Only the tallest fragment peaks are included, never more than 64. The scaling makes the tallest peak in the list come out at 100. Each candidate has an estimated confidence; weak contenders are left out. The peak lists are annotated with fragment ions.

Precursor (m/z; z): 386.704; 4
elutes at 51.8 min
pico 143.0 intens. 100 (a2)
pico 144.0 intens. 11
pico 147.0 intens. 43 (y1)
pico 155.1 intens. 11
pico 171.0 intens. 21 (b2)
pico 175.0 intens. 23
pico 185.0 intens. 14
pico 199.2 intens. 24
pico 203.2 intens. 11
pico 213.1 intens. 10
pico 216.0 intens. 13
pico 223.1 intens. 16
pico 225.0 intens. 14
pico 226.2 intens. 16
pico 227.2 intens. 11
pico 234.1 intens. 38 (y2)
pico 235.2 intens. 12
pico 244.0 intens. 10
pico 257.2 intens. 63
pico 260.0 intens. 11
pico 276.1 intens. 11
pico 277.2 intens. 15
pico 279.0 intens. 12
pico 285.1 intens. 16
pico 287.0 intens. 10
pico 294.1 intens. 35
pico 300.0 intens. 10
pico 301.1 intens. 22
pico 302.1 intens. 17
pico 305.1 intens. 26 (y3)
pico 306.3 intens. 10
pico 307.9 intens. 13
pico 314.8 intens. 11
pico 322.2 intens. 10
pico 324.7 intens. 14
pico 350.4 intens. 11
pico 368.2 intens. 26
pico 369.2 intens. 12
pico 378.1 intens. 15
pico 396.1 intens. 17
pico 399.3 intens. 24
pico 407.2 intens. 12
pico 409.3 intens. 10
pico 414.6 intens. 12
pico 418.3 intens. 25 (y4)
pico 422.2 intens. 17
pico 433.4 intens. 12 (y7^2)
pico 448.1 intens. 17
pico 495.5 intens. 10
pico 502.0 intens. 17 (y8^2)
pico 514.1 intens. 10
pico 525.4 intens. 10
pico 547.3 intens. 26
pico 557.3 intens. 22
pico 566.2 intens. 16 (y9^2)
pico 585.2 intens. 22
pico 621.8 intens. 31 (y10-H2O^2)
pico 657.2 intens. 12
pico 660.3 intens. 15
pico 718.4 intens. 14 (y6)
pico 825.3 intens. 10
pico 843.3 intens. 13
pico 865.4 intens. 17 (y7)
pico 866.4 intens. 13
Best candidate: IGIEEHFYHIASK (confidence 0.99)
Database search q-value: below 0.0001
Taxon: Filifactor alocis
Observed mass: 1542.787 Da
Order not shown by the fragments: I1-G2, I3-E4, Y8-H9

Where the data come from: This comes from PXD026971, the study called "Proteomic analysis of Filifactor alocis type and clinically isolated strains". Sample organism: Filifactor alocis. Sample details: material: cells; medium: fastidious anaerobe agar; time: 3 days; extract: tryptic digest (PreOmics iST). Digestion enzyme: trypsin. For these measurements the instrument was Orbitrap Fusion and fragmentation was done by HCD. Fragment tolerance: 0.5 m/z.